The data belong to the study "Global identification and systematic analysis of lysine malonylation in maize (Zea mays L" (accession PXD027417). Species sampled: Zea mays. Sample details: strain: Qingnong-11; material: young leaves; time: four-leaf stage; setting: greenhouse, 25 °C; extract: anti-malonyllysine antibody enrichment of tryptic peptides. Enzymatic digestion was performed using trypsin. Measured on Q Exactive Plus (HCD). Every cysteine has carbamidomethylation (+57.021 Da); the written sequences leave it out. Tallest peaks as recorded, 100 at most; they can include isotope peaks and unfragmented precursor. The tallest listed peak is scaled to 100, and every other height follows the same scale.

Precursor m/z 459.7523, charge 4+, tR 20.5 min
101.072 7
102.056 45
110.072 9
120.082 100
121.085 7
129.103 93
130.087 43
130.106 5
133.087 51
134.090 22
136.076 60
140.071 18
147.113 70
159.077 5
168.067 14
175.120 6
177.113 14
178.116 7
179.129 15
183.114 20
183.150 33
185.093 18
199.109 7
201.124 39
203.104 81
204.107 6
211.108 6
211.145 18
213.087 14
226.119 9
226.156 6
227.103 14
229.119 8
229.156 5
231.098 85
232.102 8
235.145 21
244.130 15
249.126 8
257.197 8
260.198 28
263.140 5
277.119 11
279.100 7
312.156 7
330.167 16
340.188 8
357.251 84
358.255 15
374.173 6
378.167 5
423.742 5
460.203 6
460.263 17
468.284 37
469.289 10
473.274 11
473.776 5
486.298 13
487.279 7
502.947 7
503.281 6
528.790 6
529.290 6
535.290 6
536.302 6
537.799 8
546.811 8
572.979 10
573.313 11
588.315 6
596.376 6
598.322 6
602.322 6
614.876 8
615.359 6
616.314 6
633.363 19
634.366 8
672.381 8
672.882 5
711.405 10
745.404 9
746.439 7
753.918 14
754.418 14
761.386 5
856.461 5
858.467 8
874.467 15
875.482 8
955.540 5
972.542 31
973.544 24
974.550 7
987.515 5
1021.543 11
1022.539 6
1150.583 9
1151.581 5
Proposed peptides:
1. TEVYDKKPELFEPLK [confident]
Precursor mass error: +4.6 ppm; Matched intensity: 75%; Bonds covered: 11 of 14; Observed mass: 1834.980 Da
Ion assignments:
imm(E): 102.056
imm(F): 120.082
imm(F) iso1: 121.085
y(1)-H2O: 129.103
y(1)-NH3: 130.087
y(1)-H2O iso1: 130.106
imm(Y): 136.076
y(1): 147.113
y(3)^2: 179.129
internal PL-CO: 183.150
internal PE-CO: 199.109
internal EV-CO: 201.124
a(2): 203.104
a(2) iso1: 204.107
internal EV-H2O: 211.108
internal PL: 211.145
b(2)-H2O: 213.087
internal KP: 226.156
internal PE: 227.103
internal EV: 229.119
b(2): 231.098
b(2) iso1: 232.102
internal VY-CO: 235.145
internal DK: 244.130
internal FE-CO: 249.126
internal KK: 257.197
y(2): 260.198
internal VY: 263.140
internal FE: 277.119
internal YD: 279.100
b(3)-H2O: 312.156
b(3): 330.167
internal PEL: 340.188
y(3): 357.251
y(3) iso1: 358.255
internal FEP: 374.173
internal VYD: 378.167
y(4)-H2O: 468.284
y(4)-H2O iso1: 469.289
y(4): 486.298
y(12)^3: 502.947
y(12)^3 iso1: 503.281
internal YDKK: 535.290
b(10)^2: 602.322
y(10)^2: 614.876
y(5)-H2O: 615.359
y(5): 633.363
y(5) iso1: 634.366
y(11)^2: 672.381
y(11)^2 iso1: 672.882
y(12)-NH3^2: 745.404
y(12)^2: 753.918
y(12)^2 iso1: 754.418
y(7)-NH3: 858.467
y(7): 875.482
y(8): 972.542
y(8) iso1: 973.544
y(8) iso2: 974.550